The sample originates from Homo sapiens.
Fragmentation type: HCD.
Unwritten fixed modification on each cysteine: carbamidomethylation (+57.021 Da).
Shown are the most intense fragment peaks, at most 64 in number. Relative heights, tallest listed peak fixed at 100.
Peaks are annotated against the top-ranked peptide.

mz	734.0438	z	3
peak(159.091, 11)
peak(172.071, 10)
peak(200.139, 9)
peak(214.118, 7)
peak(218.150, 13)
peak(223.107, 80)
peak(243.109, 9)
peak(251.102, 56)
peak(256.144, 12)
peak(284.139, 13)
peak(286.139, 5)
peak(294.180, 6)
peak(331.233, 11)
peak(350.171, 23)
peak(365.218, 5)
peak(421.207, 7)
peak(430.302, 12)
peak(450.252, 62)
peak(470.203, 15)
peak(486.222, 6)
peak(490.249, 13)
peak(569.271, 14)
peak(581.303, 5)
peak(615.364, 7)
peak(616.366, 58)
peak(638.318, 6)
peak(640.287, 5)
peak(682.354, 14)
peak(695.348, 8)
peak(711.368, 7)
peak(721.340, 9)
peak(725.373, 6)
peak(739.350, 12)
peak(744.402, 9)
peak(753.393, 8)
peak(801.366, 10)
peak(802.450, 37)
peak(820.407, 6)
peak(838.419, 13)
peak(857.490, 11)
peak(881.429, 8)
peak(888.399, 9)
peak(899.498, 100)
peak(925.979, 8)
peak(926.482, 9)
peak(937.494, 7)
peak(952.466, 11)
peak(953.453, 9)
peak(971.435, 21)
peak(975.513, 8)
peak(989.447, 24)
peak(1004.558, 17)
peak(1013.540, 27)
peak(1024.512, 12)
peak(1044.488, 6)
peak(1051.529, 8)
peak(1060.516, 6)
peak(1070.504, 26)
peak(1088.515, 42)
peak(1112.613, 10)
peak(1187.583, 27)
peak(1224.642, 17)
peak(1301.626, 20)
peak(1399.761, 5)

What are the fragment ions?
y2 218.150, y3 331.233, y4 430.302, y6 616.366, y7 802.450, y8 899.498, y8^2+ 450.252, y9 1013.540, y10 1112.613, y13 1399.761, y17^2+ 925.979, y18^2+ 975.513, b2 251.102, b3 350.171, b4 421.207, b7 801.366, b8 888.399, b9 989.447, b10 1088.515, b11 1187.583, b12 1301.626, y2-18 200.139, b9-18 971.435, b9-18^2+ 486.222, b10-18 1070.504, a2 223.107, a10 1060.516, VN internal 214.118, PW-28 internal 256.144, PW internal 284.139, GEV internal 286.139, PWGE internal 470.203, PWGEV internal 569.271, PWGEVL internal 682.354, W immonium 159.091, y17^2+ isotope 926.482

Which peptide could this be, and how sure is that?
1) SYVAWGHSTVVNPWGEVLAK (99%)

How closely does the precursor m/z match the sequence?
From the calculated m/z, 734.0444, an error of -0.8 ppm follows.

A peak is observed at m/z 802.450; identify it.
That's y7 at m/z 802.450, in other words the last 7 residues (WGEVLAK), charge 1+.